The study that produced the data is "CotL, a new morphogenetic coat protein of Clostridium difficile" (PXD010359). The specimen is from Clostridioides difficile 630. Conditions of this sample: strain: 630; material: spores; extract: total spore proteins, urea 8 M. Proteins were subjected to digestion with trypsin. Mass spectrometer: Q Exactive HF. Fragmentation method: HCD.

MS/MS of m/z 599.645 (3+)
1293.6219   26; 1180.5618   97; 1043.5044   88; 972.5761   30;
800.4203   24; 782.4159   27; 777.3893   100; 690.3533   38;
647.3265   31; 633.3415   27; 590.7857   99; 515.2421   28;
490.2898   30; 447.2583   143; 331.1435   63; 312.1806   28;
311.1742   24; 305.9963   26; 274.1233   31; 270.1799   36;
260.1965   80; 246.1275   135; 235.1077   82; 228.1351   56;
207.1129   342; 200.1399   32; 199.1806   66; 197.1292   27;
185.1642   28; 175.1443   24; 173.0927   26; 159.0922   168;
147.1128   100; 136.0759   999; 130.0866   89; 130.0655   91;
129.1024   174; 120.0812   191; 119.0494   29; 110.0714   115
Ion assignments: 147.1128 y1 +K; 260.1965 y2 +L; 490.2898 y4 +TE; 800.4203 y6 +YF; 1043.5044 y8 +NE; 1180.5618 y9 +H; 590.7857 y9++; 647.3265 y10++ +L; 235.1077 b2 +YA; 129.1024 y1-H2O; 130.0866 y1-NH3; 782.4159 y6-H2O; 207.1129 a2; 228.1351 AGV internal; 270.1799 GVI internal; 110.0714 immonium H; 120.0812 immonium F; 136.0759 immonium Y
Top hit: YAGVILHNEYFTELK
Match probability: 99%
Calculated mass: 1795.9145 Da; Matched intensity: 69%; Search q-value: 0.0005; Source protein: S1 rna binding domain protein (CD630_10080, Q18AK5); Observed mass: 1795.913 Da; Residues whose order the peaks leave open: Y1-A2, G3-I5, N8-E9, Y10-F11, T12-E13